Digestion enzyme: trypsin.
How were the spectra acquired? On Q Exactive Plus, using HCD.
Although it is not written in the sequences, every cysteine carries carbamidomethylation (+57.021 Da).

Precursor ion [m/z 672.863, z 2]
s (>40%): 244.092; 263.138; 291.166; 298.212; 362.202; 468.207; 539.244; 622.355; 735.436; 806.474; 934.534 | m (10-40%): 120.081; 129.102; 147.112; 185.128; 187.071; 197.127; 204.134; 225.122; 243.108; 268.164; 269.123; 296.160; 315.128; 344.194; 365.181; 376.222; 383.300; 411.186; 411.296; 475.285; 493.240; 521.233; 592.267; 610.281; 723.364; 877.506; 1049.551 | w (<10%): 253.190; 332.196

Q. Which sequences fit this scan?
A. [Gln->pyro-Glu]-QLADGAALFLASGK
Match confidence: near certain, 99%

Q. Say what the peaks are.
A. 120.081: immonium F, 129.102: y1-H2O, 147.112: y1, 185.128: internal-LA, 187.071: internal-AD, 197.127: a2, 204.134: y2, 225.122: b2, 244.092: internal-ADG, 268.164: a3, 291.166: y3, 296.160: b3, 315.128: internal-ADGA, 332.196: internal-ALF, 344.194: y4-H2O, 362.202: y4, 411.186: b4, 468.207: b5, 475.285: y5, 521.233: b6-H2O, 539.244: b6, 592.267: b7-H2O, 610.281: b7, 622.355: y6, 723.364: b8, 735.436: y7, 806.474: y8, 877.506: y9, 934.534: y10, 1049.551: y11